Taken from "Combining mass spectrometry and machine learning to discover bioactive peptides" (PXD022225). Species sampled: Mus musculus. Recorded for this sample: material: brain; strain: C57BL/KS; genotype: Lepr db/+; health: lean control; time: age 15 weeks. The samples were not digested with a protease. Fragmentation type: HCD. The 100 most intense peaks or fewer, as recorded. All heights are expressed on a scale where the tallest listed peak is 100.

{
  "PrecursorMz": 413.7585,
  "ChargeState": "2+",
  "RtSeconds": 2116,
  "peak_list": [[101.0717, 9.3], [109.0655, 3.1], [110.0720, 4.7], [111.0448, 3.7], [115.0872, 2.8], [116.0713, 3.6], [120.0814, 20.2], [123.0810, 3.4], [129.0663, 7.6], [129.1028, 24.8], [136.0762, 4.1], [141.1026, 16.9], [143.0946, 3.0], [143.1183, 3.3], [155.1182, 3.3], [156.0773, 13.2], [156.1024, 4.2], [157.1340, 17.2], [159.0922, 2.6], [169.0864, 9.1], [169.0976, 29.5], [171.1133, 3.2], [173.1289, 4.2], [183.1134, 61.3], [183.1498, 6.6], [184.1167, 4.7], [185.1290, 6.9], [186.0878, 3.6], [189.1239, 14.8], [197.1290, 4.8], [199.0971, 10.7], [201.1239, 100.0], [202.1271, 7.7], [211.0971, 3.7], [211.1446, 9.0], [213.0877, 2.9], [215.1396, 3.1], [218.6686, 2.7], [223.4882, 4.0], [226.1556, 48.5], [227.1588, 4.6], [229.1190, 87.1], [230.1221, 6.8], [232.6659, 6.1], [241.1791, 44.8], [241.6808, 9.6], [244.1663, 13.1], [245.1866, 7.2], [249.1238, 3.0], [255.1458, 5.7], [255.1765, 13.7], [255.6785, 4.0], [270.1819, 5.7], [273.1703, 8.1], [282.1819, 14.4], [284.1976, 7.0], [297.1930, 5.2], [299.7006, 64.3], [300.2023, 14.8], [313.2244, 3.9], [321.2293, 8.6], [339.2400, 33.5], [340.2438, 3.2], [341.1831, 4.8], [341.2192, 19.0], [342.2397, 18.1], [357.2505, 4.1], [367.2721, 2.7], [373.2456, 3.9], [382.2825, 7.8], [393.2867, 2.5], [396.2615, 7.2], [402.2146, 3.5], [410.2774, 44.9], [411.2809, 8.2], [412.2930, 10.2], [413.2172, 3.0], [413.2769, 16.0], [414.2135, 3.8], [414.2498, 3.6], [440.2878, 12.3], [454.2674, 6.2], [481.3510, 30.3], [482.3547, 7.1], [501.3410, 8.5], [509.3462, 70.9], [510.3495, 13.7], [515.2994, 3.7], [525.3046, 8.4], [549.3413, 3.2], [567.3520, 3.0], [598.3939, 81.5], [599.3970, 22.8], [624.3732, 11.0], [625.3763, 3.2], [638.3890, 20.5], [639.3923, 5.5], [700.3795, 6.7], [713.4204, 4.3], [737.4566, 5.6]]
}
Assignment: LDPKIAVA
Confidence in the match: 99%
Modifications: none
Precursor mass error: +7.8 ppm
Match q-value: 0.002
Protein: Triosephosphate isomerase (Tpi1, P17751)
Protein positions: 56-63
Observed mass: 825.502 Da
Fragment annotation: 189.1239 = y2, 373.2456 = y4, 501.3410 = y5, 598.3939 = y6, 299.7006 = y6^2, 713.4204 = y7, 229.1190 = b2, 454.2674 = b4, 567.3520 = b5, 638.3890 = b6, 737.4566 = b7, 171.1133 = y2-H2O, 549.3413 = b5-H2O, 201.1239 = a2, 284.1976 = internal-IAV, 313.2244 = internal-KIA, 339.2400 = internal-PKI, 341.1831 = internal-DPK, 410.2774 = internal-PKIA, 412.2930 = internal-KIAV, 509.3462 = internal-PKIAV, 202.1271 = a2 M+1, 230.1221 = b2 M+1, 300.2023 = y6^2 M+1, 340.2438 = internal-PKI M+1, 411.2809 = internal-PKIA M+1, 510.3495 = internal-PKIAV M+1, 599.3970 = y6 M+1, 639.3923 = b6 M+1